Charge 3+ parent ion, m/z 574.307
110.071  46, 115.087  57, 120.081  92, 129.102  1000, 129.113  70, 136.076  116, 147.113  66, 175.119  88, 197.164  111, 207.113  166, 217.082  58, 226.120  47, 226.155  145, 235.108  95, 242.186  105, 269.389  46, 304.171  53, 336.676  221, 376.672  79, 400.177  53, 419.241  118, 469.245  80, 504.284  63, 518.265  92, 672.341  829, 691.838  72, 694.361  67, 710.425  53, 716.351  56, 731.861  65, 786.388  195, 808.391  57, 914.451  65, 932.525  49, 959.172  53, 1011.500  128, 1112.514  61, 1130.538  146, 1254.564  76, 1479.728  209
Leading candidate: KLPKNEPQNPGANSAR [very high, 99%]
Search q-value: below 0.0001 | Source protein: Ras-related protein Rab-5A (RAB5A, P20339) | Species: Homo sapiens
Assigned peaks: 672.341: y7, 336.676: y7^2, 1479.728: y14, 786.388: y8, 226.155: internal PK, 1011.500: y10, 242.186: b2, 518.265: y5, 175.119: y1, 1254.564: y12, 691.838: y13^2, 129.113: Imm-R, 731.861: y14-NH3^2, 914.451: y9, 710.425: b6, 226.120: internal PQ

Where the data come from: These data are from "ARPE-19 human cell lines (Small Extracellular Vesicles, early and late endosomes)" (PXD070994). The analysed material came from Homo sapiens. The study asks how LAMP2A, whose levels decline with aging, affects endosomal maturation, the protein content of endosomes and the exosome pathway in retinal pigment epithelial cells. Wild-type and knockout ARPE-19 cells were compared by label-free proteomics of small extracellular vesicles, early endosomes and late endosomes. The protease here was trypsin. Instrument: Q Exactive HF.